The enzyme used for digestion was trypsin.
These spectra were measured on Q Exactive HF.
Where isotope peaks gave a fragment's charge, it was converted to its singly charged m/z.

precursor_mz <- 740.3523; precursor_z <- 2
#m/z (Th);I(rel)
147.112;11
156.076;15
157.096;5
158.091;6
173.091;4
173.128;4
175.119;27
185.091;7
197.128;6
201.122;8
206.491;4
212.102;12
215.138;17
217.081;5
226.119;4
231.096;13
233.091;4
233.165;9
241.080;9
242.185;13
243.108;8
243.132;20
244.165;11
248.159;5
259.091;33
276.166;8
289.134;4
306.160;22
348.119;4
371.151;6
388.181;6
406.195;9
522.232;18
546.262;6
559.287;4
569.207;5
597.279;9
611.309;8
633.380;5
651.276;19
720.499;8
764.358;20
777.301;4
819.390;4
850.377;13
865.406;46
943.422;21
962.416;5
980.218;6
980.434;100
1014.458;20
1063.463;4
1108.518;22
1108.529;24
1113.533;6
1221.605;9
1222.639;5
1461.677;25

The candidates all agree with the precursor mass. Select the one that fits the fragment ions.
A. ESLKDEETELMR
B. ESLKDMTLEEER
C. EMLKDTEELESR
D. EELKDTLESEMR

Option D: EELKDTLESEMR. b and y ions that find a matching peak: 3 for A, 2 for B, 1 for C and 11 for D.

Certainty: 99%
What each peak is: y1 175.119, y2 306.160, y4 522.232, y5 651.276, y6 764.358, y7 865.406, y8 980.434, y9 1108.529, y10 1221.605, y10++ 611.309, b2 259.091, y1-NH3 158.091, y2-NH3 289.134, y8-H2O 962.416, b2-H2O 241.080, a2 231.096, internal TL-H2O 197.128, internal TL 215.138, internal DT 217.081, internal LK 242.185, internal EL 243.132, internal SEM 348.119